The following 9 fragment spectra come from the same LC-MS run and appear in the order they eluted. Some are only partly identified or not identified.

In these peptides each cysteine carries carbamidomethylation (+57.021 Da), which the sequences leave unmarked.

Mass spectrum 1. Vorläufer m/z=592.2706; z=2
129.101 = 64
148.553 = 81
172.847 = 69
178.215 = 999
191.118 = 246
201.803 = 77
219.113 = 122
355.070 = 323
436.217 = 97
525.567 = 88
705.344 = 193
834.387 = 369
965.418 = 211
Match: AFMECQK[+114.0429]R [90%]
PTMs: a diglycine remnant of ubiquitin on K7; Intensity explained: 39%; Protein: General transcription factor 3C polypeptide 1 (GTF3C1, Q12789); Protein positions: 1467-1474; Stretches of unproven order: A1-F2, C5-R8
Assignments: a2 = 191.118 | b2 = 219.113 | y4 = 705.344 | y5 = 834.387 | y6 = 965.418

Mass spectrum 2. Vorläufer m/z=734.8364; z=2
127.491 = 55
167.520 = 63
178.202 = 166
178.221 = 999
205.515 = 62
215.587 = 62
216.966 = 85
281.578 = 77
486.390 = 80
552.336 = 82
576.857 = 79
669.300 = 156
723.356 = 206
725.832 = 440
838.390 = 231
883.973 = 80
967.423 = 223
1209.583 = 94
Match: QMK[+114.0429]EDGACLFR [90%]
PTMs: a diglycine remnant of ubiquitin on K3; Intensity explained: 37%; Protein: OTU domain-containing protein 5 (OTUD5, Q96G74); Protein positions: 217-227; Stretches of unproven order: Q1-M2, G6-R11
Assignments: y6 = 723.356 | precursor-H2O 2+ = 725.832 | y7 = 838.390 | y8 = 967.423 | y9 = 1209.583

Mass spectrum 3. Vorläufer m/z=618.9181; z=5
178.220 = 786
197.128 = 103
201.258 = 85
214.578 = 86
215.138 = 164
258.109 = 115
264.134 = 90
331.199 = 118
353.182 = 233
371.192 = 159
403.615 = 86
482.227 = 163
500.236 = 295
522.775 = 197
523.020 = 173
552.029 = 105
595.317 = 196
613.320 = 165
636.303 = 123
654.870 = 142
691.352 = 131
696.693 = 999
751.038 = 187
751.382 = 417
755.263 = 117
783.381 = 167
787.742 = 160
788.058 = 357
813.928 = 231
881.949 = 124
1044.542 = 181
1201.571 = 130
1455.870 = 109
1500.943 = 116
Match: ELQELVQYPVEHPDK[+114.0429]FLKFGM[+15.9949]TPSK [50%] or ELQELVQYPVEHPDKFLK[+114.0429]FGM[+15.9949]TPSK [35%]
These differ only in where the modification sits.
Protein: Transitional endoplasmic reticulum ATPase (VCP, P55072); Protein positions: 488-512
Assignments under the best match: internal PV = 197.128 | a2 = 215.138 | internal QE = 258.109 | y3 = 331.199 | b3-H2O = 353.182 | b3 = 371.192 | b4-H2O = 482.227 | b4 = 500.236 | b5-H2O = 595.317 | b5 = 613.320 | y6 = 636.303 | y17 3+ = 696.693 | y18 3+ = 751.038 | y7 = 783.381 | y14 2+ = 881.949 | y17 2+ = 1044.542

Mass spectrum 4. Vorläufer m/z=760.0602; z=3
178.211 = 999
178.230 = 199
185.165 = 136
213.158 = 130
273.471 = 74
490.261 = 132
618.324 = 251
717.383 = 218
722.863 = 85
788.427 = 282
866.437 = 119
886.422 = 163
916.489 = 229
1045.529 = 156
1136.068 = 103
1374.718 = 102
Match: VLTNFK[+114.0429]SSEIEQAVQSLDR [90%]
PTMs: a diglycine remnant of ubiquitin on K6; Intensity explained: 48%; Protein: Actin-related protein 2/3 complex subunit 5-like protein (ARPC5L, Q9BPX5); Protein positions: 84-102; Stretches of unproven order: V1-L2, T3-I10, S16-R19
Assignments: a2 = 185.165 | b2 = 213.158 | y4 = 490.261 | y5 = 618.324 | y6 = 717.383 | y13-NH3 2+ = 722.863 | y7 = 788.427 | y8 = 916.489 | y9 = 1045.529

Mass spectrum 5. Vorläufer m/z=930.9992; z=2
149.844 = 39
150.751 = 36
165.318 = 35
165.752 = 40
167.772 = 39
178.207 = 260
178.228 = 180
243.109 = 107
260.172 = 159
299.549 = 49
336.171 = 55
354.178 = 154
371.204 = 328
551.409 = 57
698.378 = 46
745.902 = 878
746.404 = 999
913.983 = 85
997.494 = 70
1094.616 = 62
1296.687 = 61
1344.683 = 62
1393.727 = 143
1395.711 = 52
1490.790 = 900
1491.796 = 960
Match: K[+114.0429]QPPSDAALTMLSFIK [90%]
PTMs: a diglycine remnant of ubiquitin on K1; Intensity explained: 77%; Protein: E3 ubiquitin-protein ligase RNF213 (RNF213, Q63HN8); Protein positions: 1718-1733; Stretches of unproven order: K1-Q2, S5-D6, A7-K16
Assignments: b2-NH3 = 354.178 | b2 = 371.204 | y14 2+ = 745.902 | y14 2+ 13C = 746.404 | y10 = 1094.616 | y12 = 1296.687 | y13 = 1393.727 | y14 = 1490.790 | y14 13C = 1491.796

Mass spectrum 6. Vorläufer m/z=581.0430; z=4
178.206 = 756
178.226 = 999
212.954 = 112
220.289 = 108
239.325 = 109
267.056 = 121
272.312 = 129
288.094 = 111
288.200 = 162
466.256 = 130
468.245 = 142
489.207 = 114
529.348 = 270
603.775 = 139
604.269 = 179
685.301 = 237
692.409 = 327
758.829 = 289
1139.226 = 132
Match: TQHLSNDHICYFLYQILR [90%]
PTMs: only the fixed ones; Intensity explained: 31%; Protein: Mitogen-activated protein kinase 1 (MAPK1, P28482); Protein positions: 118-135; Stretches of unproven order: T1-C10, Q15-I16, L17-R18
Assignments: y2 = 288.200 | y4 = 529.348 | b10 2+ = 603.775 | b11 2+ = 685.301 | y5 = 692.409 | b12 2+ = 758.829

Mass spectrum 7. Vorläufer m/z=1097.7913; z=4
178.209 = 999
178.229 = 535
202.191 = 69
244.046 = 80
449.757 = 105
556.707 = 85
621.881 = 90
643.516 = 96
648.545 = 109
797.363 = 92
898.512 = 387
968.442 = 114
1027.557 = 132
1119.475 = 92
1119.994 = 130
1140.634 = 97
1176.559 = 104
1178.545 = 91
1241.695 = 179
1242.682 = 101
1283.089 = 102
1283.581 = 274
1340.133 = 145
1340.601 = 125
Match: [+42.0106]-MEDGKPVWAPHPTDGFQMGNIVDIGPDSLTIEPLNQK[+114.0429]GK [55%]
Assignments: y7 2+ = 449.757 | y7 = 898.512 | b17 2+ = 968.442 | y8 = 1027.557 | b20 2+ = 1119.475 | y9 = 1140.634 | y10 = 1241.695 | b23 2+ = 1283.089 | b23 2+ 13C = 1283.581

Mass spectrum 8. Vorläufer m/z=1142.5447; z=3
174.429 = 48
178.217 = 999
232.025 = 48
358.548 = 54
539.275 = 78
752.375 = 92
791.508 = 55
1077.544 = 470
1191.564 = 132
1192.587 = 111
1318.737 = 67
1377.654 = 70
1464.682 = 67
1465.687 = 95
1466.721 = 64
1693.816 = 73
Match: SDSWSLANLSSTK[+114.0429]ELDLSDANPEVTMTMLR [60%]
Assignments: y9 2+ = 539.275 | y6 = 752.375 | y9 = 1077.544 | y12 = 1377.654 | y13 = 1464.682 | y13 13C = 1465.687 | y26-H2O 2+ = 1466.721

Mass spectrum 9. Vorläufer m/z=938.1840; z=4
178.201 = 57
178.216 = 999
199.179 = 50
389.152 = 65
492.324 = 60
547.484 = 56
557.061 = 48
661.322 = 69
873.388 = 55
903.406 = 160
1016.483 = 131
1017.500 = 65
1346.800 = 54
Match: IEK[+114.0429]ATDGSLQSEDWALNMEICDIINETEEGPK [60%]
Assignments: b15 2+ = 873.388 | y8 = 903.406 | y9 = 1016.483

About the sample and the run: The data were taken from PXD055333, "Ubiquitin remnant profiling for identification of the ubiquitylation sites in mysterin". The sample originates from Homo sapiens. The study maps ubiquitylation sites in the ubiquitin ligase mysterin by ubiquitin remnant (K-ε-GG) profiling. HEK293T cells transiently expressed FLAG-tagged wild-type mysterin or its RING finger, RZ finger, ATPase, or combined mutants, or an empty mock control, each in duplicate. Conditions of this sample: strain: HEK293T; material: cells; genotype: mysterin wild type overexpression; extract: K-ε-GG ubiquitin remnant peptide enrichment. Proteins were cut into peptides with trypsin. MS/MS on Orbitrap Fusion Lumos, fragmentation by HCD.